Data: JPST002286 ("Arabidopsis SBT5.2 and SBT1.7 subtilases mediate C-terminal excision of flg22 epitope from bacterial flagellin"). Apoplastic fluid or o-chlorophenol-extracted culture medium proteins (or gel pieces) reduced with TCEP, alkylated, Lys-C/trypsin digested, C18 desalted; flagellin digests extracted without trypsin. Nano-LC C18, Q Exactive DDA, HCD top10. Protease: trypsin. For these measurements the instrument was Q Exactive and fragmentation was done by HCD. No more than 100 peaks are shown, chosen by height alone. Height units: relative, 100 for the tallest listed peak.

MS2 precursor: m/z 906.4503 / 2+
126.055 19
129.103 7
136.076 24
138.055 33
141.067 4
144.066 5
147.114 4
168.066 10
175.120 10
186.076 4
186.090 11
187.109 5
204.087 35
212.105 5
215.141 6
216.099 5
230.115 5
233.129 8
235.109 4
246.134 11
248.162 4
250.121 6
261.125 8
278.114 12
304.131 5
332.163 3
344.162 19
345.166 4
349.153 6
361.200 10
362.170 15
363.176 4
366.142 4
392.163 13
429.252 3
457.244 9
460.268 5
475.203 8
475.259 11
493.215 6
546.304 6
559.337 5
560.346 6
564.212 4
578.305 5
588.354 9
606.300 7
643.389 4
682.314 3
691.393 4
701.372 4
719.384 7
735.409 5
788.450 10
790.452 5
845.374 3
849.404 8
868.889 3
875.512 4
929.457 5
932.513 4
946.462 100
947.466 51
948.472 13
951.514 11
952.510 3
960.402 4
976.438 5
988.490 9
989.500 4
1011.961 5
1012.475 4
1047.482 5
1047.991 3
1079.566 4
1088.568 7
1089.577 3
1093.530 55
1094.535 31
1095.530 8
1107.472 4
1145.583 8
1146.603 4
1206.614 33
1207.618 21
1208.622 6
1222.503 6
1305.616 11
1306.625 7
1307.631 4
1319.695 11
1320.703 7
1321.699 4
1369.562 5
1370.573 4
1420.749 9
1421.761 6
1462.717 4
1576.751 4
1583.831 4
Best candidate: MPYTLLFPSSEGGVTGR
Reliability: 0.99
Close rivals: none
Molecular formula: C81H126N20O25S; Calculated mass: 1810.8924 Da; Precursor error: -3.5 ppm; Explained intensity: 56%; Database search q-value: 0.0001
Peaks accounted for: 175.120 (y1) | 546.304 (y6) | 849.404 (y9) | 946.462 (y10) | 1093.530 (y11) | 1206.614 (y12) | 1319.695 (y13) | 1420.749 (y14) | 1583.831 (y15) | 392.163 (b3) | 493.215 (b4) | 606.300 (b5) | 719.384 (b6) | 475.203 (b4-H2O) | 701.372 (b6-H2O) | 1305.616 (b12-H2O) | 578.305 (a5) | 332.163 (internal-FPS) | 344.162 (internal-PYT-H2O) | 362.170 (internal-PYT) | 475.259 (internal-PYTL) | 735.409 (internal-PYTLLF) | 136.076 (imm. Y) | 345.166 (internal-PYT-H2O isotope) | 363.176 (internal-PYT isotope) | 947.466 (y10 isotope) | 948.472 (y10 2nd isotope) | 1094.535 (y11 isotope) | 1095.530 (y11 2nd isotope) | 1207.618 (y12 isotope) | 1208.622 (y12 2nd isotope) | 1306.625 (b12-H2O isotope) | 1307.631 (b12-H2O 2nd isotope) | 1320.703 (y13 isotope) | 1321.699 (y13 2nd isotope) | 1421.761 (y14 isotope)